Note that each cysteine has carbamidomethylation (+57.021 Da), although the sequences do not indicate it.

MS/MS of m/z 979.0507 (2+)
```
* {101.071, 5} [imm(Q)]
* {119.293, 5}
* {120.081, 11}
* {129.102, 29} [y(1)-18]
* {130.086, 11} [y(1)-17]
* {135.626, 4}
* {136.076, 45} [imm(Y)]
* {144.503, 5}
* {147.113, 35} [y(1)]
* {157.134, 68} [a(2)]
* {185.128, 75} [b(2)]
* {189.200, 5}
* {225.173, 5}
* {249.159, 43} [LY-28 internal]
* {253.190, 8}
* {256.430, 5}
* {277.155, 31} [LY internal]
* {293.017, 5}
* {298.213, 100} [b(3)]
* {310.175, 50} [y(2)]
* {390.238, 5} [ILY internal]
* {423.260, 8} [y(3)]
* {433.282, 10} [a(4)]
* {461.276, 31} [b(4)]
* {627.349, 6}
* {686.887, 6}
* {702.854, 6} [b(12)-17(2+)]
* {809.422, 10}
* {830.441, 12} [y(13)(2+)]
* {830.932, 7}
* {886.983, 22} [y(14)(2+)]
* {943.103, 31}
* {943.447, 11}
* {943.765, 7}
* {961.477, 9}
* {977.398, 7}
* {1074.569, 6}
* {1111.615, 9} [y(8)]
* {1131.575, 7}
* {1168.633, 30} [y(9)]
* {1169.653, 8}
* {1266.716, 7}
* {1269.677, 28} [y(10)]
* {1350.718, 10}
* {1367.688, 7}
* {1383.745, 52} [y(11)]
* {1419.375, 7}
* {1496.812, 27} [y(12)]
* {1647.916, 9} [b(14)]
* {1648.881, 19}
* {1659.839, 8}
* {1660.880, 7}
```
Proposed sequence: AILYLNTGYQRQLLYK
Reliability: 99%
Chemical formula: C92H145N23O24
Theoretical neutral mass: 1956.0833 Da
Precursor error: +1.8 ppm
Bonds covered: 10 of 15
Protein: Alpha-2-macroglobulin (A2M, Q7SIH1)
Position in protein: 1041-1056
Species: Bos taurus
Observed mass: 1956.087 Da

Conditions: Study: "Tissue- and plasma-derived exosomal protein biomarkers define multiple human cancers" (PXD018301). Species in the dataset: Homo sapiens and Mus musculus. Conditions of this sample: material: exosomes from cell culture supernatant; extract: sequential ultracentrifugation, tryptic digest. Proteolytic enzyme: trypsin. The data were collected using HCD fragmentation.